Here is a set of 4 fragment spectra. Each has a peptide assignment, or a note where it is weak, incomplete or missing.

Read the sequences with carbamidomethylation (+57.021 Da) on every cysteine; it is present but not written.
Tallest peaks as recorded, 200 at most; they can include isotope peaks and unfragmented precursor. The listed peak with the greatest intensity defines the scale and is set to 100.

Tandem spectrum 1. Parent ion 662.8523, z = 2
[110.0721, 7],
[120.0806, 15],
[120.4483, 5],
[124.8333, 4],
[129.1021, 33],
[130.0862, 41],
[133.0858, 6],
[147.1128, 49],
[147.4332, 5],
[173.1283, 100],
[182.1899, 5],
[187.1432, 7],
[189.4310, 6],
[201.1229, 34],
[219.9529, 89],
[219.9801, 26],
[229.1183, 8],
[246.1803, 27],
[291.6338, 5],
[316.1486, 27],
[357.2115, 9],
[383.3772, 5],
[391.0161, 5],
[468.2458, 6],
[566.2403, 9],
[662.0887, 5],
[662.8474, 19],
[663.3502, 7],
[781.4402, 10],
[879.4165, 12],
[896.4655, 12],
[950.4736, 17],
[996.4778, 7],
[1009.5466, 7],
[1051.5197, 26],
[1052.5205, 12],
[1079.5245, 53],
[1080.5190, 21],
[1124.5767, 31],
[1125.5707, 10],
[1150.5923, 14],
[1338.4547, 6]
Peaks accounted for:
| m/z | ion |
|---|---|
| 147.1128 | y1 |
| 246.1803 | y2 |
| 468.2458 | y4 |
| 781.4402 | y7 |
| 896.4655 | y8 |
| 1009.5466 | y9 |
| 1124.5767 | y10 |
| 201.1229 | b2 |
| 316.1486 | b3 |
| 1079.5245 | b10 |
| 129.1021 | y1-H2O |
| 130.0862 | y1-NH3 |
| 173.1283 | a2 |
| 1051.5197 | a10 |
| 662.8474 | precursor(2+) |
| 229.1183 | internal LD |
| 663.3502 | precursor(2+) M+1 |
| 1052.5205 | a10 M+1 |
| 1080.5190 | b10 M+1 |
| 1125.5707 | y10 M+1 |
Putative IDs:
1) SLDLDSIIAEVK with a sodium ion in place of a proton (+21.982 Da); the site is not settled - 0.90

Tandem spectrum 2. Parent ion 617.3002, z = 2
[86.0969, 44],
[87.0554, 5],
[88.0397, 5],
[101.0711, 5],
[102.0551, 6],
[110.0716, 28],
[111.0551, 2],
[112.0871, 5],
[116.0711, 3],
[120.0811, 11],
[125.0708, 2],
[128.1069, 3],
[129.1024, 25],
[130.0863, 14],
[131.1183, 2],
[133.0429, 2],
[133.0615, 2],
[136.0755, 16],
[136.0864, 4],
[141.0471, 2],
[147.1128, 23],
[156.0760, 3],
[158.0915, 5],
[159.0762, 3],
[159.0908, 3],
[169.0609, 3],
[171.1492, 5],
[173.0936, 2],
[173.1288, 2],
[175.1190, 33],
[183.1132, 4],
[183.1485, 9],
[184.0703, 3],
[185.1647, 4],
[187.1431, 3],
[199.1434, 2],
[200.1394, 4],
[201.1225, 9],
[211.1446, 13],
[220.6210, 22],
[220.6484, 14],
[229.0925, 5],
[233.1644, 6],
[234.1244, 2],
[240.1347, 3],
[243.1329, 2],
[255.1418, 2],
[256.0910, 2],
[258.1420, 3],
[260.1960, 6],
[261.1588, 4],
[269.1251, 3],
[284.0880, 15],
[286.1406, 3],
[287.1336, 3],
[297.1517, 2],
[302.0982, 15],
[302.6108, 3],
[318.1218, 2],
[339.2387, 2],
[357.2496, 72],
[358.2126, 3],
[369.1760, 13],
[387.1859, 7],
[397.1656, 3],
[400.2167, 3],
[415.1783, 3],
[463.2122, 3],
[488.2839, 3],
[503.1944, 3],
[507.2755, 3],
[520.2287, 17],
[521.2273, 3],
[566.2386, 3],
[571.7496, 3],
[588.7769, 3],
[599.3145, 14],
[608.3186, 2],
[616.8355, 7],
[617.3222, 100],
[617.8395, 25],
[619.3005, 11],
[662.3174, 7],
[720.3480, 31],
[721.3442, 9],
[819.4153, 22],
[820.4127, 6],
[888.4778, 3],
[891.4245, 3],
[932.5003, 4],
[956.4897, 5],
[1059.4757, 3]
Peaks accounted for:
| m/z | ion |
|---|---|
| 175.1190 | y1 |
| 463.2122 | y3 |
| 520.2287 | y4 |
| 619.3005 | y5 |
| 720.3480 | y6 |
| 819.4153 | y7 |
| 932.5003 | y8 |
| 302.0982 | b3 |
| 415.1783 | b4 |
| 1059.4757 | b10 |
| 158.0915 | y1-NH3 |
| 318.1218 | y2-NH3 |
| 169.0609 | b2-H2O |
| 284.0880 | b3-H2O |
| 397.1656 | b4-H2O |
| 102.0551 | a1 |
| 159.0762 | a2 |
| 387.1859 | a4 |
| 286.1406 | internal GDI |
| 86.0969 | immonium L/I |
| 88.0397 | immonium D |
| 101.0711 | immonium Q |
| 112.0871 | immonium R-NH3 |
| 133.0429 | immonium C(cam) |
| 521.2273 | y4 M+1 |
| 820.4127 | y7 M+1 |
Putative IDs:
1) EGDIVTVGQCR - 0.99
Modifications: only the fixed ones | Formula: C49H84N16O19S | Calculated mass: 1232.5819 Da

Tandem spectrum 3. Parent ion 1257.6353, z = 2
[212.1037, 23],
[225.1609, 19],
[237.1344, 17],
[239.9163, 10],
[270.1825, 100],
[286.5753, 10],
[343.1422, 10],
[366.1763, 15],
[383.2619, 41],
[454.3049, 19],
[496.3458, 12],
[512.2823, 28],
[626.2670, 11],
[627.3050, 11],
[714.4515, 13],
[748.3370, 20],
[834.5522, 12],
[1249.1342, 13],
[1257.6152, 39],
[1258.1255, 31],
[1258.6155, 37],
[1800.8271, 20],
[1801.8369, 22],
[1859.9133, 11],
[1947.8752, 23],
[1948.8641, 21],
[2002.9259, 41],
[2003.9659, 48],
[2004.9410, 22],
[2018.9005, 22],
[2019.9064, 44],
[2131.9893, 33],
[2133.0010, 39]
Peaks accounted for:
| m/z | ion |
|---|---|
| 512.2823 | y4 |
| 1800.8271 | y14 |
| 1947.8752 | y15 |
| 2018.9005 | y16 |
| 270.1825 | b3 |
| 383.2619 | b4 |
| 496.3458 | b5 |
| 714.4515 | b7 |
| 2131.9893 | b18 |
| 1249.1342 | precursor-NH3(2+) |
| 237.1344 | internal HV |
| 366.1763 | internal EHV |
| 1801.8369 | y14 M+1 |
| 1948.8641 | y15 M+1 |
| 2019.9064 | y16 M+1 |
| 2133.0010 | b18 M+1 |
Putative IDs:
1) GLVLIAFSQYLQQCPFDEHVK with a sodium ion in place of a proton (+21.982 Da) (unlocalised) - 0.40

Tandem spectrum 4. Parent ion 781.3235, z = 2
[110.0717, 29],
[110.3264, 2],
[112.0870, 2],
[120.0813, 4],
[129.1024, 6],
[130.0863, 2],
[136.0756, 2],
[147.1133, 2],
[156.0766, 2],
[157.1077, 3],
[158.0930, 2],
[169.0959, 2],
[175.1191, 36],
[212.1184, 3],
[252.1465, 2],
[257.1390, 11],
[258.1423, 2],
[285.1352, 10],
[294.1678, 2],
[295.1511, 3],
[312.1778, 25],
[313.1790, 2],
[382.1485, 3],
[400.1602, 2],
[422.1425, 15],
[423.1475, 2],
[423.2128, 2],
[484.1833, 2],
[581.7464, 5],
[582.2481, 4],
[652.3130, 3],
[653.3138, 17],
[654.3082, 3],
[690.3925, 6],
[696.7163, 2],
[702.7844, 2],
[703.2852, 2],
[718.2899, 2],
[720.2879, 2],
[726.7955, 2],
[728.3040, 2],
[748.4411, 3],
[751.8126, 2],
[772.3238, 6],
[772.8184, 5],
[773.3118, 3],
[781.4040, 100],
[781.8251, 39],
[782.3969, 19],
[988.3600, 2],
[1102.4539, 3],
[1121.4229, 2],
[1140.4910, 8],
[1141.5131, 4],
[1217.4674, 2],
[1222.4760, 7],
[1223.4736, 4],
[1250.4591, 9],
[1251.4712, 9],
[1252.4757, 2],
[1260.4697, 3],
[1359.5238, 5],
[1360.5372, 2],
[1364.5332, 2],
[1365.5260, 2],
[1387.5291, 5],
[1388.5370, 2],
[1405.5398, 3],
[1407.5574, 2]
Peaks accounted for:
| m/z | ion |
|---|---|
| 175.1191 | y1 |
| 312.1778 | y2 |
| 1140.4910 | y10 |
| 285.1352 | b2 |
| 422.1425 | b3 |
| 1121.4229 | b10 |
| 1250.4591 | b11 |
| 1387.5291 | b12 |
| 157.1077 | y1-H2O |
| 158.0930 | y1-NH3 |
| 294.1678 | y2-H2O |
| 295.1511 | y2-NH3 |
| 423.2128 | y3-H2O |
| 1260.4697 | y11-NH3 |
| 1407.5574 | y12-NH3 |
| 257.1390 | a2 |
| 1222.4760 | a11 |
| 772.3238 | precursor-H2O(2+) |
| 110.0717 | immonium H |
| 112.0870 | immonium R-NH3 |
| 120.0813 | immonium F |
| 136.0756 | immonium Y |
| 258.1423 | a2 M+1 |
| 313.1790 | y2 M+1 |
| 423.1475 | b3 M+1 |
| 772.8184 | precursor-H2O(2+) M+1 |
| 1223.4736 | a11 M+1 |
| 1251.4712 | b11 M+1 |
| 1252.4757 | b11 M+2 |
| 1388.5370 | b12 M+1 |
Putative IDs:
1) HFDGSYSTFGEHR and a sodium ion in place of a proton (+21.982 Da), position not fixed by the fragments - 0.40

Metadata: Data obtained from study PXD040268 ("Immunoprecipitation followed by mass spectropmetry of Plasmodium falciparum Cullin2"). The sample is from Plasmodium falciparum 3D7. The sample: material: asexual blood-stage parasites (saponin-isolated); genotype: PfCullin-2-cDDHA knock-in (HA-tagged); treatment: bait PfCullin-2-HA; extract: anti-HA immunoprecipitate. Cleavage enzyme: trypsin. Acquisition details: instrument Q Exactive HF, fragmentation HCD.